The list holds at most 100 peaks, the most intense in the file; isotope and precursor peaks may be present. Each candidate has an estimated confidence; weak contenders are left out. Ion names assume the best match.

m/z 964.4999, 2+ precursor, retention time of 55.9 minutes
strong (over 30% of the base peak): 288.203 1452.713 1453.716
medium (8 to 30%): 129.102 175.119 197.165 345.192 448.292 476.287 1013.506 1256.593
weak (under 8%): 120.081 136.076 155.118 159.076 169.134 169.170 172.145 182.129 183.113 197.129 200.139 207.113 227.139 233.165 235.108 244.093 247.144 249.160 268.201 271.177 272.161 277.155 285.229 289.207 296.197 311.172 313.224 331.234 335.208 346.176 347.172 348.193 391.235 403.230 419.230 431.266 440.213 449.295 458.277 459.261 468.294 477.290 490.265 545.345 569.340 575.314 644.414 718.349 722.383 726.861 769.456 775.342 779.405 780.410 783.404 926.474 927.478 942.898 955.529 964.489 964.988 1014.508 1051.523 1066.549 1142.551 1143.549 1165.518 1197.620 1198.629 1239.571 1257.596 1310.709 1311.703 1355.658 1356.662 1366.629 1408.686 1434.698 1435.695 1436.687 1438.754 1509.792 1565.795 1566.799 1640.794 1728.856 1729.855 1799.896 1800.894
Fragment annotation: {"175.119": "y1 +R", "288.203": "y2 +L", "403.230": "y3 +D", "575.314": "y5 +TA", "722.383": "y6 +F", "779.405": "y7 +G", "926.474": "y8 +F", "1013.506": "y9 +S", "1142.551": "y10 +E", "1256.593": "y11 +N", "1355.658": "y12 +V", "1452.713": "y13 +P", "726.861": "y13++", "1565.795": "y14 +L", "783.404": "y14++", "1728.856": "y15 +Y", "1799.896": "y16 +A", "200.139": "b2 +KA", "476.287": "b4 +YL", "1640.794": "b15", "271.177": "y2-NH3", "1239.571": "y11-NH3", "1434.698": "y13-H2O", "1435.695": "y13-NH3", "718.349": "y13-NH3++", "182.129": "b2-H2O", "183.113": "b2-NH3", "345.192": "b3-H2O", "346.176": "b3-NH3", "458.277": "b4-H2O", "459.261": "b4-NH3", "172.145": "a2", "335.208": "a3", "448.292": "a4", "169.134": "int. PV-CO", "197.129": "int. PV", "207.113": "int. AY-CO", "235.108": "int. AY", "244.093": "int. NE", "249.160": "int. YL-CO", "277.155": "int. YL", "311.172": "int. PVN", "348.193": "int. AYL", "440.213": "int. PVNE", "120.081": "F immonium", "136.076": "Y immonium", "289.207": "y2 M+1", "449.295": "a4 M+1", "477.290": "b4 M+1", "780.410": "y7 M+1", "927.478": "y8 M+1", "1014.508": "y9 M+1", "1143.549": "y10 M+1", "1257.596": "y11 M+1", "1356.662": "y12 M+1", "1436.687": "y13-NH3 M+1", "1453.716": "y13 M+1", "1566.799": "y14 M+1", "1729.855": "y15 M+1", "1800.894": "y16 M+1"}
Plausible peptides: {"KAYLPVNESFGFTADLR": "99%"}
PTMs: none | Error: +0.7 ppm | From protein: Elongation factor 2 (EEF2, P13639) | Protein positions: 785-801 | Neutral mass: 1926.985 Da | Residues whose order the peaks leave open: T13-A14

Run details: Sampled organism(s): Homo sapiens. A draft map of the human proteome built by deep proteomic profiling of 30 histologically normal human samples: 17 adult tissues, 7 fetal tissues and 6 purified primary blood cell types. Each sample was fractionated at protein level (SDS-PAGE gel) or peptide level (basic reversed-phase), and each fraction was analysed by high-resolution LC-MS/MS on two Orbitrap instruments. Sample details: clinical group: histologically normal; time: adult; material: natural killer cells; extract: basic reversed-phase peptide fractionation; method: basic reversed-phase fractionation, LTQ Orbitrap Elite; fraction: 20. How were the ions fragmented? By HCD.